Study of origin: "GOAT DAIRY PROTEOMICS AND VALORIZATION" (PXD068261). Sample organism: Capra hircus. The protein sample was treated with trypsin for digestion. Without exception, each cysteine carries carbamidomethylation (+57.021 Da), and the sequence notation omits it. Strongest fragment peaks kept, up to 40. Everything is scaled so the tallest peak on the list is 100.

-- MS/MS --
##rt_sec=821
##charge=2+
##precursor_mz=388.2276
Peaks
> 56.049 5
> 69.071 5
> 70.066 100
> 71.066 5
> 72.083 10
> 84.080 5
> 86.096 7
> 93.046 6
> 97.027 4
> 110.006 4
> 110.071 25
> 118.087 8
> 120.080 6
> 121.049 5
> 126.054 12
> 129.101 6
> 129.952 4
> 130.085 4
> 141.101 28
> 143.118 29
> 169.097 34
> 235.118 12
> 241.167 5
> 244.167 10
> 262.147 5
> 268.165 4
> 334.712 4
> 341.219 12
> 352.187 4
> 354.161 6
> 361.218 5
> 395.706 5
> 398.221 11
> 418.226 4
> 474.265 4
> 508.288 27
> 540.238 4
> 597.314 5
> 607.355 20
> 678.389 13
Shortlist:
1. PAVFVSR - 0.98
Calculated mass: 774.4388 Da | Error: +2.3 ppm | Share of listed intensity explained: 53% | Backbone bonds with an ion: 5 of 6 | Specificity: one end was not made by the enzyme
Peaks accounted for: 262.147 -> y2, 361.218 -> y3, 508.288 -> y4, 607.355 -> y5, 678.389 -> y6, 169.097 -> b2, 268.165 -> b3, 141.101 -> a2, 70.066 -> immonium P, 72.083 -> immonium V, 120.080 -> immonium F